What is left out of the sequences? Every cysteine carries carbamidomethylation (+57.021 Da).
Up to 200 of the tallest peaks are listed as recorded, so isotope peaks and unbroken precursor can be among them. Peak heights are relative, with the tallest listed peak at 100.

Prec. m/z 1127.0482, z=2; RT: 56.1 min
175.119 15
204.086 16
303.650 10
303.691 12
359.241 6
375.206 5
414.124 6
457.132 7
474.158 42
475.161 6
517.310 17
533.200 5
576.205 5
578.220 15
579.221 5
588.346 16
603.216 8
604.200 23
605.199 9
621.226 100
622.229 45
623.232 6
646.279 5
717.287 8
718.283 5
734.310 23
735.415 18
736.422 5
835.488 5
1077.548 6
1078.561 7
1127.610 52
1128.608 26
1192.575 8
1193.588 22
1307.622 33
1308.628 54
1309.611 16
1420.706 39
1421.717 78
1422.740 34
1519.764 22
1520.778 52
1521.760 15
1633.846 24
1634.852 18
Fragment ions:
| m/z | ion |
|---|---|
| 175.119 | y1 +R |
| 359.241 | y3 +LA |
| 517.310 | y5 +GT |
| 588.346 | y6 +A |
| 735.415 | y7 +F |
| 1307.622 | y12 |
| 1420.706 | y13 +I |
| 1519.764 | y14 +V |
| 474.158 | b4 |
| 621.226 | b5 +F |
| 734.310 | b6 +L |
| 457.132 | b4-NH3 |
| 603.216 | b5-H2O |
| 604.200 | b5-NH3 |
| 717.287 | b6-NH3 |
| 475.161 | b4 isotope |
| 605.199 | b5-NH3 isotope |
| 622.229 | b5 isotope |
| 623.232 | b5 2nd isotope |
| 736.422 | y7 isotope |
Peptide: [Carbamyl]-SDNNFLVIDDNEVFAGTLAR - tentative

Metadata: The sample is from Burkholderia sp. H5.7(2011). Conditions of this sample: strain: SRS-46; genome: SAMN08567954; material: cells; treatment: uranyl nitrate; dose: 1000 µM uranium; time: 1 day; medium: 4 M medium with 0.04% yeast extract. Proteolytic enzyme: trypsin. Measured on Q Exactive.